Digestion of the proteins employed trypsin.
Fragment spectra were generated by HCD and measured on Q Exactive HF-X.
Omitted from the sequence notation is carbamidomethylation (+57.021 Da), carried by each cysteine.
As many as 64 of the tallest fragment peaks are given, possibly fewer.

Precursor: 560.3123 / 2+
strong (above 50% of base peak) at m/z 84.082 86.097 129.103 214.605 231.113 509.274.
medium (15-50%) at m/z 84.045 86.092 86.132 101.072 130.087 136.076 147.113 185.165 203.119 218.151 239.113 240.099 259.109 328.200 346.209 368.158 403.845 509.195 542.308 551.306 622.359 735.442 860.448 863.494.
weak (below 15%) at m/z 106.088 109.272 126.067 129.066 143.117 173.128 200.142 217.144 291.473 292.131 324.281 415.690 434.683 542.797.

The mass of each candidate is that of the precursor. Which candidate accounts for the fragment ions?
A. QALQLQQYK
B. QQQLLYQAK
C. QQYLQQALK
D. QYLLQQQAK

Answer: B
Looking at matched b and y ions, we get 1 for A, 7 for B, 2 for C and 4 for D.

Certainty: near certain
Labelled peaks:
m/z 147.113: y1
m/z 218.151: y2
m/z 346.209: y3
m/z 509.274: y4
m/z 622.359: y5
m/z 735.442: y6
m/z 863.494: y7
m/z 129.103: y1-18
m/z 130.087: y1-17
m/z 200.142: y2-18
m/z 328.200: y3-18
m/z 239.113: b2-18
m/z 240.099: b2-17
m/z 368.158: b3-17
m/z 101.072: a1
m/z 551.306: prec-18(2+)
m/z 292.131: internal-YQ
m/z 84.045: Imm-Q-17
m/z 84.082: Imm-K-17
m/z 86.097: Imm-L/I
m/z 136.076: Imm-Y